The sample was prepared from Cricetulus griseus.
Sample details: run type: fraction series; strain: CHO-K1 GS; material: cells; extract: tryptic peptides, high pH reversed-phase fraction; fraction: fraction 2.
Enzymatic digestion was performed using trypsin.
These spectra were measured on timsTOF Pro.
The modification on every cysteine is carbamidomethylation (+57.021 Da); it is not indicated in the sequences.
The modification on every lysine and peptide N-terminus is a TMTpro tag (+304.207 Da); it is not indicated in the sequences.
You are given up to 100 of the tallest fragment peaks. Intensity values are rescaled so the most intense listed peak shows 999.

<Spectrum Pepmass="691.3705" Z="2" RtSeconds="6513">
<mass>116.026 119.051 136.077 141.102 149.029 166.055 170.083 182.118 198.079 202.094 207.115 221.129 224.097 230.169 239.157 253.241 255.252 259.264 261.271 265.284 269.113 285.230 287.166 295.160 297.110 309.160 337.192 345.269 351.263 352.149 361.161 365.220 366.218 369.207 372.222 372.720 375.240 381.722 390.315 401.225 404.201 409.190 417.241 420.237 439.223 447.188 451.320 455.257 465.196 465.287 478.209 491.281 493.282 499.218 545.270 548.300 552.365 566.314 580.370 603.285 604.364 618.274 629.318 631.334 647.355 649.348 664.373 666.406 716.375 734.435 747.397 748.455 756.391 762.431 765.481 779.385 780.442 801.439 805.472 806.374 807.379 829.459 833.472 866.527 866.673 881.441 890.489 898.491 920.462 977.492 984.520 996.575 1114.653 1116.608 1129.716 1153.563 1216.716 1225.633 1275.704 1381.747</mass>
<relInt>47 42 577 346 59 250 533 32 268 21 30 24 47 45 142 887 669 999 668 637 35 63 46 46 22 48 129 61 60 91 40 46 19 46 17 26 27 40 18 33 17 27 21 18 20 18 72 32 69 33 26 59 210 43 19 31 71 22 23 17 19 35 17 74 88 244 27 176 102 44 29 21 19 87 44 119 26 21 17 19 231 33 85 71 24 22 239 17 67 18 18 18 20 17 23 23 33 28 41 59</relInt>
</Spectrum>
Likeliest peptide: DAGTIAGLNVM(+15.99) (0.80) or another sequence or form (0.20)
Neutral mass: 1380.726 Da
Matched peaks: [(166.055, "y1"), (649.348, "b4"), (890.489, "b7"), (716.375, "y7-17"), (762.431, "b5"), (833.472, "b6"), (631.334, "b4-18"), (491.281, "b2"), (734.435, "a5"), (548.300, "b3"), (420.237, "b1"), (603.285, "y6-17"), (805.472, "a6")]